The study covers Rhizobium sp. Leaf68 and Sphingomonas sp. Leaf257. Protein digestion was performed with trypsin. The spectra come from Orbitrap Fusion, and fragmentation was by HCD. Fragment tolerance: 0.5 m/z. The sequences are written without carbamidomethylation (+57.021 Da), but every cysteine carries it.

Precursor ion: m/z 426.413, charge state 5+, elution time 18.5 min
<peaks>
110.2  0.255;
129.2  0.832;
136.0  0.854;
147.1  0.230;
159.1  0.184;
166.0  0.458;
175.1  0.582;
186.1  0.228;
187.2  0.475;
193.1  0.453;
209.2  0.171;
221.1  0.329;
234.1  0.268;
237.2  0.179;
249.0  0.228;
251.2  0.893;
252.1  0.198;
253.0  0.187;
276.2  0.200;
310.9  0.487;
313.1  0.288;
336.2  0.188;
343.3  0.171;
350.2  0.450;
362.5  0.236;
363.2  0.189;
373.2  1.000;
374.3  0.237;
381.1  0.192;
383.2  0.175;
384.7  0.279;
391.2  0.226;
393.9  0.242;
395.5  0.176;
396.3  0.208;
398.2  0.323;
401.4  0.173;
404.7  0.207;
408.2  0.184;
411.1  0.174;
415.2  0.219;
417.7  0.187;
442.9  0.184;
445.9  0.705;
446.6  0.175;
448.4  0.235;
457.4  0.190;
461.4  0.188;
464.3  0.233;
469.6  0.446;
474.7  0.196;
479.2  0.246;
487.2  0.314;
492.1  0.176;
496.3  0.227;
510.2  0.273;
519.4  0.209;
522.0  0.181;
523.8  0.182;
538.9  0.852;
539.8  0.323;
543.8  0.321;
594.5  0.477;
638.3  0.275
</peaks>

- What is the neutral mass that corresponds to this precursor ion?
  2127.029 Da, i.e. (m/z − 1.00728) × 5.

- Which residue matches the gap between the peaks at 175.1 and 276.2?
  Observed 101.1, residue mass 101.0, matched to threonine (T).

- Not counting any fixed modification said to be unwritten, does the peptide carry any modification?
  Yes. On the peptide: oxidation on M11.

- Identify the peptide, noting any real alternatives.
  IHVEQDAGKLM(+15.99)HDQHPTR (prob. 99%)

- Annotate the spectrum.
  110.2	H immonium
175.1	y1
187.2	y3++
251.2	b2
276.2	y2
350.2	b3
373.2	y3
374.3	y3 isotope
445.9	y7++ or y11+++
469.6	y12+++
479.2	b4
510.2	y4
638.3	y5

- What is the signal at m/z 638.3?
  You are looking at y5 at m/z 638.3, which corresponds to the last 5 residues (QHPTR), charge 1+.

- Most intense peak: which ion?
  The ion y3 gives the peak at m/z 373.2; it corresponds to the last 3 residues (PTR), charge 1+.

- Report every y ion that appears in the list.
  y1, y2, y3, y4, y5 and y12.